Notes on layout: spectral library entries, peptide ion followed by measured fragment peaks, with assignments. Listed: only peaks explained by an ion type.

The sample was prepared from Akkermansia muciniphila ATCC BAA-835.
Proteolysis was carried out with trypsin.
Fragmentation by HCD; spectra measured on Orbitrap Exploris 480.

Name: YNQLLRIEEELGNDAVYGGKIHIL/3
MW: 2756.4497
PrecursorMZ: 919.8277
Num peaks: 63
101.071 9 immonium Q
102.055 5 immonium E
110.071 16 immonium H
136.076 35 immonium Y
223.155 4 internal IH-CO
230.077 4 internal ND
245.186 10 y2
251.150 12 internal IH
261.087 4 b2-NH3
278.113 13 b2
287.099 10 internal GND
301.114 6 internal NDA
358.134 5 internal GNDA
364.234 4 y3-H2O
382.245 24 y3
400.182 15 internal LGND
450.769 22 y8++
495.330 8 y4
500.304 7 y9++
519.258 8 b4
535.820 6 y10++
580.308 8 b9++
593.335 5 y11++
632.342 4 b5
636.320 6 b10-NH3++
644.830 34 b10++
650.358 4 y12++
678.866 8 y13++
680.450 9 y6
701.373 10 b11++
729.883 6 b12++
735.409 5 y14++
737.467 50 y7
771.424 5 b6-NH3
786.908 5 b13++
788.443 14 b6
835.415 8 b14-H2O++
835.909 13 b14-NH3++
844.418 32 b14++
871.430 12 b15-NH3++
879.939 14 b15++
900.532 100 y8
914.150 7 prec-NH3+++
929.478 5 b16++
999.599 34 y9
1030.567 22 b8
1054.563 6 y19-H2O++
1063.558 4 y19++
1070.640 15 y10
1120.107 4 y20++
1159.612 19 b9
1176.646 5 y21++
1180.101 5 b21-NH3++
1185.660 12 y11
1188.616 12 b21++
1257.145 12 b22++
1288.653 42 b10
1299.693 6 y12
1356.732 12 y13
1401.739 20 b11
1458.764 11 b12
1687.832 5 b14
1758.876 4 b15
Chance of being right: 0.99

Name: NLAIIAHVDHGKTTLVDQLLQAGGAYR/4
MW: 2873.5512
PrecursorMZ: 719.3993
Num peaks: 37
101.071 13 immonium Q
110.071 5 immonium H
136.076 6 immonium Y
175.119 7 y1
186.123 4 internal GK
200.139 46 a2
228.134 32 b2
242.150 6 internal QL
244.092 5 internal DQ
299.171 22 b3
357.174 4 internal DQL
361.683 4 y7++
412.256 13 b4
418.223 5 y8++
466.241 12 y4
523.262 71 y5
594.299 82 y6
643.022 9 b18+++
680.711 5 b19+++
705.331 19 y7-NH3
722.357 100 y7
792.940 6 b15++
818.419 5 y8-NH3
835.441 47 y8
842.475 11 b16++
891.479 5 b17-NH3++
899.998 14 b17++
947.520 5 b9
948.531 9 y9
955.022 6 b18-H2O++
955.514 9 b18-NH3++
964.026 44 b18++
1011.553 4 b19-H2O++
1012.060 6 b19-NH3++
1020.565 22 b19++
1077.114 5 b20++
1191.602 4 y11
Chance of being right: 0.99